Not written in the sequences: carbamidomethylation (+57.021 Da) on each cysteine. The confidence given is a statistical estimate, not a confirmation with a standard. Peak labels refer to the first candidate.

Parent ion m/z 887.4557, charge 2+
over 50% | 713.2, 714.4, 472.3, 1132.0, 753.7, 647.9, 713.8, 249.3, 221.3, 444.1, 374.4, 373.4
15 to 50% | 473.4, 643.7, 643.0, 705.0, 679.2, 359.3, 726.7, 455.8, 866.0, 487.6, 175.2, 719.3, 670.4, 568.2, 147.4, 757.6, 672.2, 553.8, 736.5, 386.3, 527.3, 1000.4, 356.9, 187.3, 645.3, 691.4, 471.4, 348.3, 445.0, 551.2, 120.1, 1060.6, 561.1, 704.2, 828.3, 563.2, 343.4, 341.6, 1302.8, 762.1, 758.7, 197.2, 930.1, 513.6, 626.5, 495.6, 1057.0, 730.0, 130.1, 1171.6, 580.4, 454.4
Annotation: 147.4 = y1, 487.6 = y4, 713.8 = y6, 1132.0 = y10, 1302.8 = y11, 472.3 = b5, 643.7 = b6, 454.4 = b5-H2O, 626.5 = b6-NH3, 757.6 = b7-NH3, 373.4 = b4 or y3
Top hit: GLSDVK[Carbamyl]MATDPENIIK
Confidence: probable
Modified residues: carbamylation on K6
Monoisotopic mass: 1772.8979 Da
Mass error: -0.6 ppm
Matched intensity: 20%
Cleavages seen: 5 of 15
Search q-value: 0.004
Measured neutral mass: 1772.897 Da
Order not shown by the fragments: G1-V5, M7-D10, P11-E12, N13-I15

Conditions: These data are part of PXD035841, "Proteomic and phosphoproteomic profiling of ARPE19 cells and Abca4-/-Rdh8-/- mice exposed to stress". Species in the dataset: Homo sapiens and Mus musculus. The sample: genotype: Abca4-/-Rdh8-/- double knockout; material: retina. Cleaved with trypsin. Peptides were fragmented with HCD and the spectra were recorded on Orbitrap Fusion Lumos. Low-resolution MS/MS; allow 0.5 m/z on fragment masses.